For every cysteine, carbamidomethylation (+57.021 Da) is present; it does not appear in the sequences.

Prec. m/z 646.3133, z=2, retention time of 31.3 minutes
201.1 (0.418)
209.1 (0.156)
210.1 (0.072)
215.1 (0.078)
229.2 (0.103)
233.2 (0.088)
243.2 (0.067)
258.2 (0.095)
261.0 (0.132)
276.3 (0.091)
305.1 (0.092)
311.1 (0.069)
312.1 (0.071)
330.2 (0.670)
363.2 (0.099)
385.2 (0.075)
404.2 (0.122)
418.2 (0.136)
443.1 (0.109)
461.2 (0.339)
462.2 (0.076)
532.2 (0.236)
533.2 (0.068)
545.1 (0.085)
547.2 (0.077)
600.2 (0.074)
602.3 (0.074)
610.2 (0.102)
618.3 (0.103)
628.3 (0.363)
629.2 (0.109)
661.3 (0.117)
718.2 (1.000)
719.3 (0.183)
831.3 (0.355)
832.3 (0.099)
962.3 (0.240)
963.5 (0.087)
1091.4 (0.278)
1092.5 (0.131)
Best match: SIEMIGEAGGAEK (99%)
Mods: none
Chemical formula: C53H90N14O21S
Bond coverage: 7 of 12
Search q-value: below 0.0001
Protein's organism: Bacillus subtilis
Precursor neutral mass: 1290.612 Da
Annotation: 718.2 -> y8, 330.2 -> b3, 201.1 -> b2, 831.3 -> y9, 461.2 -> y5 or b4, 1091.4 -> y11, 962.3 -> y10, 532.2 -> y6, 719.3 -> y8+i, 1092.5 -> y11+i, 404.2 -> y4, 661.3 -> y7, 443.1 -> b4-18, 832.3 -> y9+i, 963.5 -> y10+i, 312.1 -> b3-18, 533.2 -> y6+i

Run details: The sample was prepared from Bacillus subtilis subsp. subtilis NCIB 3610 = ATCC 6051 = DSM 10. Peptides were produced with trypsin as the protease. The spectra were recorded with HCD fragmentation. Expect fragment mass errors of up to 0.5 m/z.